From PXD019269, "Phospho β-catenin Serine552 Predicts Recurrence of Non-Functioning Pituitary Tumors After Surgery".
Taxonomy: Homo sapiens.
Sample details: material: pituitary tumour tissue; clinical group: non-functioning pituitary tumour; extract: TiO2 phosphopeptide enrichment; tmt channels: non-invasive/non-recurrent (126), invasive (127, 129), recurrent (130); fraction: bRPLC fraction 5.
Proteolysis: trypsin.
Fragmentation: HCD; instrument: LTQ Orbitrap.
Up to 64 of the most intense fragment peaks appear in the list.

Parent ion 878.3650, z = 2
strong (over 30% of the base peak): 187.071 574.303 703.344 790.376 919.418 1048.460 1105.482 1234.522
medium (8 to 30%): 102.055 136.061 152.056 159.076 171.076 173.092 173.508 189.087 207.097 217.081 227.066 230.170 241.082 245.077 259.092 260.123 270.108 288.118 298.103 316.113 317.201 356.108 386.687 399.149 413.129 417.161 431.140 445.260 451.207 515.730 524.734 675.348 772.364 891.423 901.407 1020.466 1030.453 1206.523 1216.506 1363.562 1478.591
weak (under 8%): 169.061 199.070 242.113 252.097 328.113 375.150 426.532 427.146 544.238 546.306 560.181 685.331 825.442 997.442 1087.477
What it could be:
1) [+229.1629]-SQEESEEGEEDATS, probability 99%
Modifications: a TMT 6/10/11-plex tag on the N-terminus; Molecular formula: C65[13C]4H107N16[15N]O36; Bond coverage: 12 of 13; From protein: Secretogranin-1 (CHGB, P05060); Protein's organism: Homo sapiens; Observed mass: 1754.715 Da; Cleavage: one end was not made by the enzyme; Order taken from the database: T13-S14
Ion assignments: 102.055 = E immonium, 159.076 = int. EG-28, 169.061 = int. EG-18, 173.092 = int. AT, 187.071 = int. EG, 189.087 = y2-18, 199.070 = int. ES-18, 207.097 = y2, 217.081 = int. ES, 227.066 = int. ED-18, 230.170 = whole tag, 241.082 = int. EE-18, 245.077 = int. ED, 259.092 = int. EE, 260.123 = y3-18, 270.108 = int. DAT-18, 288.118 = int. DAT, 298.103 = int. EEG-18, 316.113 = int. EEG, 317.201 = b1, 375.150 = y4-18, 417.161 = int. EDAT, 431.140 = int. GEED, 445.260 = b2, 546.306 = a3, 574.303 = b3, 675.348 = a4, 685.331 = b4-18, 703.344 = b4, 772.364 = b5-18, 790.376 = b5, 891.423 = a6, 901.407 = b6-18, 919.418 = b6, 1020.466 = a7, 1030.453 = b7-18, 1048.460 = b7, 1087.477 = b8-18, 1105.482 = b8, 1206.523 = a9, 1216.506 = b9-18, 1234.522 = b9, 1363.562 = b10, 1478.591 = b11